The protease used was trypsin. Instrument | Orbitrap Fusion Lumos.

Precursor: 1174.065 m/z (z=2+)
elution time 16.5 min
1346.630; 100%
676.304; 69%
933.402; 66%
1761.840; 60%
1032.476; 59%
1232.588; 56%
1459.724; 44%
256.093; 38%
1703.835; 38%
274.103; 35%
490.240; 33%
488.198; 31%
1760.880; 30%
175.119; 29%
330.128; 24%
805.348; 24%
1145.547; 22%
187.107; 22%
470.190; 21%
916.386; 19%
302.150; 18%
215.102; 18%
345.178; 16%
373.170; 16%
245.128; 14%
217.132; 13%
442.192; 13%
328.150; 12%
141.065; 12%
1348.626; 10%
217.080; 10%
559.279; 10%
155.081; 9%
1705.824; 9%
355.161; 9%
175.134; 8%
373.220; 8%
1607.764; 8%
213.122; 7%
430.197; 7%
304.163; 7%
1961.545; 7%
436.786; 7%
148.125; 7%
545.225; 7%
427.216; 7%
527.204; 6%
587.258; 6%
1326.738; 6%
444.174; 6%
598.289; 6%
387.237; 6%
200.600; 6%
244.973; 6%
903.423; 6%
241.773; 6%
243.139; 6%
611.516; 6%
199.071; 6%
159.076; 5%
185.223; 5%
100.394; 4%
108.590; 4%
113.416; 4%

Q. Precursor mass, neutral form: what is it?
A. The expression (m/z − 1.00728) × 2 evaluates to 2346.115 Da.

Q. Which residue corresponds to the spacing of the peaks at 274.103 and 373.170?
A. A residue mass of 99.068, that of valine (V), matches the observed gap of 99.067.

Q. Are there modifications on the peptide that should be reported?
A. No, none.

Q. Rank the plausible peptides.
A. GTDVDVGPFLNSLVQEGEWER, almost certain

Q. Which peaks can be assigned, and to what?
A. 1346.630 -> y11; 676.304 -> y5; 933.402 -> y7; 1032.476 -> y8; 1232.588 -> y10; 1459.724 -> y12; 256.093 -> b3-H2O; 1703.835 -> y14; 274.103 -> b3; 490.240 -> y3; 488.198 -> b5; 1760.880 -> y15; 175.119 -> y1; 330.128 -> int(DVD); 805.348 -> y6; 1145.547 -> y9; 187.107 -> int(DV-CO); 470.190 -> b5-H2O; 916.386 -> y7-NH3; 302.150 -> int(GPF); 215.102 -> int(DV); 345.178 -> a4; 373.170 -> b4; 245.128 -> int(PF); 217.132 -> int(PF-CO); 141.065 -> b2-H2O; 217.080 -> int(TD); 155.081 -> int(GP); 355.161 -> b4-H2O; 304.163 -> y2; 587.258 -> b6; 444.174 -> int(QEGE); 199.071 -> int(TD-H2O); 159.076 -> b2

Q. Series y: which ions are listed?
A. y1, y2, y3, y5, y6, y7, y8, y9, y10, y11, y12, y14 and y15.

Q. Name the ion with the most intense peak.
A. The identity of the m/z 1346.630 peak is y11: the last 11 residues (NSLVQEGEWER), charge 1+.